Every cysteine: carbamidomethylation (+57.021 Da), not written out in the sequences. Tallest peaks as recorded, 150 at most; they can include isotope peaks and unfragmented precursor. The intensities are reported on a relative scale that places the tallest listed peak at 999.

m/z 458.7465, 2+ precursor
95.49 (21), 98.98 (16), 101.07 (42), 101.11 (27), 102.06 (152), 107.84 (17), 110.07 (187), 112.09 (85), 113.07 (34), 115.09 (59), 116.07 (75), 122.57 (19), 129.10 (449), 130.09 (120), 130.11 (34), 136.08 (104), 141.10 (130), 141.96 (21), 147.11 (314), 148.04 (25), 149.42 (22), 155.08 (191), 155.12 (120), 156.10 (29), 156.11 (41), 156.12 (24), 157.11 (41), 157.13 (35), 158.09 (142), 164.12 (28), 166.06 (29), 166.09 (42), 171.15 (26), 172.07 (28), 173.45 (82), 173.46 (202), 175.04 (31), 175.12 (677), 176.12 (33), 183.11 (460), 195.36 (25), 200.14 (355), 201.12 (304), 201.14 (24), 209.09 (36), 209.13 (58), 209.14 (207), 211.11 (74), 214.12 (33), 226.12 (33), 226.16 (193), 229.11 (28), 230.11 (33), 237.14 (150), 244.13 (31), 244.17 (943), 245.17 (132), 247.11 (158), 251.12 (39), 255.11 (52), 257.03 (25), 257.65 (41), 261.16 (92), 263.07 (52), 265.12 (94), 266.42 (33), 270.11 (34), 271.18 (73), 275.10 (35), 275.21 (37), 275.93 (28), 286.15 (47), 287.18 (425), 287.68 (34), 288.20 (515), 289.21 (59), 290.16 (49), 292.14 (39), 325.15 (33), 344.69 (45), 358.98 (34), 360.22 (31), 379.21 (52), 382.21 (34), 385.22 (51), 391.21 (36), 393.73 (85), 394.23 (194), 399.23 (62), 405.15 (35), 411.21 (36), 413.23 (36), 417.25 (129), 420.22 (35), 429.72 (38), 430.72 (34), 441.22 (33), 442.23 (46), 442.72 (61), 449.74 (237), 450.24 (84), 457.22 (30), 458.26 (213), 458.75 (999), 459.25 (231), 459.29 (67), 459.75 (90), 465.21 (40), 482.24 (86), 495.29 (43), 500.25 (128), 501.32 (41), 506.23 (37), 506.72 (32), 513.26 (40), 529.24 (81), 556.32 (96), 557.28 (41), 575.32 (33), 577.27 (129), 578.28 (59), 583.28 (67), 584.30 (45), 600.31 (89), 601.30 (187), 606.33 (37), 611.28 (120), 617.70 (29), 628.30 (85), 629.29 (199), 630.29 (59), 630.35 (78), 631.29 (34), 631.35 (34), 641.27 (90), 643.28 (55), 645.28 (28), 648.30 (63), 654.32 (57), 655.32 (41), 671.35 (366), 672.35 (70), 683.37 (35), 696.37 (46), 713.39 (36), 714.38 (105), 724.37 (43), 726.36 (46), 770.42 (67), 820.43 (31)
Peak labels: a1 = 102.06, R-NH3 immonium = 112.09, y1-H2O = 157.11, y1-NH3 = 158.09, y1 = 175.12, y1 13C = 176.12, a2 = 201.12, b2-H2O = 211.11, y2-NH3 = 271.18, y4²⁺ = 287.18, y4²⁺ 13C = 287.68, y2 = 288.20, y2 13C = 289.21, y5²⁺ = 344.69, y6-H2O²⁺ = 385.22, y6²⁺ = 394.23, y3-H2O = 399.23, y3 = 417.25, p-H2O²⁺ = 449.74, p-H2O²⁺ 13C = 450.24, p²⁺ = 458.75, p²⁺ 13C = 459.25, p²⁺ 13C2 = 459.75, b4-H2O = 482.24, b4 = 500.25, y4-NH3 = 556.32, a5 = 601.30, b5-H2O = 611.28, b5 = 629.29, b5 13C = 630.29, b5 13C2 = 631.29, y5-NH3 = 671.35, y5-NH3 13C = 672.35, b6-H2O = 724.37, y6-NH3 = 770.42
Leading candidate: EVDREIR
ID confidence: confident, 99%
Close rivals: none in contention
PTMs: none
Monoisotopic mass: 915.4774 Da
Precursor mass error: +1.1 ppm
Explained intensity: 41%
Bonds covered: 6 of 6
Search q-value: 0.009
Protein match: 1-deoxy-D-xylulose 5-phosphate reductoisomerase (dxr, Q8R622)
Protein positions: 372-378
Precursor neutral mass: 915.478 Da
Order taken from the database: none
Probable second peptide in the scan: ERENVIR, charge 2, m/z 458.25; its peaks: b2 = 286.15, y4 = 501.32, b4 = 529.24, b5 = 628.30, y5 = 630.35

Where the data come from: Derived from Fusobacterium nucleatum subsp. nucleatum ATCC 23726. Sample details: strain: ATCC 23726; material: cells; genome: NZ_CP028109.1. The digest was prepared with trypsin. Which instrument and fragmentation? Orbitrap Fusion and HCD.